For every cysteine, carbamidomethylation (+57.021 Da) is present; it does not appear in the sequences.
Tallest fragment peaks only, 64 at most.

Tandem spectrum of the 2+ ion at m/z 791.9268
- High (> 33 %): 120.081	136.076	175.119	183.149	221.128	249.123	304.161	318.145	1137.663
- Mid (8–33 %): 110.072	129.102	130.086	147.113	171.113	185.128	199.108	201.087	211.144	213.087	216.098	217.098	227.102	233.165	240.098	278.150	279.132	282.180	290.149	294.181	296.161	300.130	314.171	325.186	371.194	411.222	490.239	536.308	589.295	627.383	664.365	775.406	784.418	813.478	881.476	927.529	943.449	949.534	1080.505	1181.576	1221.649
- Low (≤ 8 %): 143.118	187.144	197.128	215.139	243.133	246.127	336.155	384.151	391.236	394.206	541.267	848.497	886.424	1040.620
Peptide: TFIGNTTAIQELFK
Confidence: 0.99
Elemental formula: C73H115N17O22 | Calculated mass: 1581.8403 Da | Error: -0.8 ppm | Bonds covered: 7 of 13 | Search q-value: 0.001 | Precursor neutral mass: 1581.839 Da | Peptide ends: one end was not made by the enzyme | Order not fixed by the main ion series: T1-F2, G4-T6, T7-I9, E11-L12
Peak identities:
y1: 147.113
y2: 294.181
y4: 536.308
y5: 664.365
y8: 949.534
y11: 1221.649
b2: 249.123
y1-H2O: 129.102
y1-NH3: 130.086
a2: 221.128
int IQE: 371.194
F immonium: 120.081

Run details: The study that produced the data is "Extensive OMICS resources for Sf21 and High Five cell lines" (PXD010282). The study covers Spodoptera frugiperda and Trichoplusia ni. The sample: strain: Sf21; material: cells; extract: tryptic peptides, high pH reversed-phase prefractionated; method: MaxQuant Andromeda peak list, HCD FTMS. Peptides were produced with trypsin as the protease. Peaks come from MaxQuant's processed lists, in which most multiply charged fragments are given as 1+.